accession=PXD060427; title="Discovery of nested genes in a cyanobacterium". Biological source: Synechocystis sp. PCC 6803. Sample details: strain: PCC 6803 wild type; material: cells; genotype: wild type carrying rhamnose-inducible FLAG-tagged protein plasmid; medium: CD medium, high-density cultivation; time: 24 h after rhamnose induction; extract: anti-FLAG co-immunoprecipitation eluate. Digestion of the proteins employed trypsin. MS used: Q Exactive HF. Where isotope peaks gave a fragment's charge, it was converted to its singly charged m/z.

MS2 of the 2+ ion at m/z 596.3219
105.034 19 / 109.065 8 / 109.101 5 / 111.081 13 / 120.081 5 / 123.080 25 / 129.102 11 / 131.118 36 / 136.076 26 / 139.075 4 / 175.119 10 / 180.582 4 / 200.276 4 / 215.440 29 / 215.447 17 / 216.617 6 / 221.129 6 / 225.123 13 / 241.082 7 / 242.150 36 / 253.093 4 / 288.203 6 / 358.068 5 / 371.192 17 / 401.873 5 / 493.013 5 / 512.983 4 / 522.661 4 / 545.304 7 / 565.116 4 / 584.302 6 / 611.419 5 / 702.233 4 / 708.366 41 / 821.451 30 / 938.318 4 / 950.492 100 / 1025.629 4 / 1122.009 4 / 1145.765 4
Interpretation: LQEIYQEIR, probability 99%
PTMs: none
Chemical formula: C53H86N14O17
Calculated monoisotopic mass: 1190.6295 Da
Precursor error: -0.2 ppm
Explained intensity: 52%
Bond coverage: 6 of 8
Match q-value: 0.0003
Protein match: Response regulator Rre1 (rre1, P72781)
Protein's organism: Synechocystis sp.
Precursor neutral mass: 1190.629 Da
Stretches of unproven order: L1-Q2, Q6-E7
Interpreted peaks:
* 136.08 = immonium Y
* 175.12 = y1
* 225.12 = b2-17
* 242.15 = b2
* 288.20 = y2
* 371.19 = b3
* 545.30 = y4
* 708.37 = y5
* 821.45 = y6
* 950.49 = y7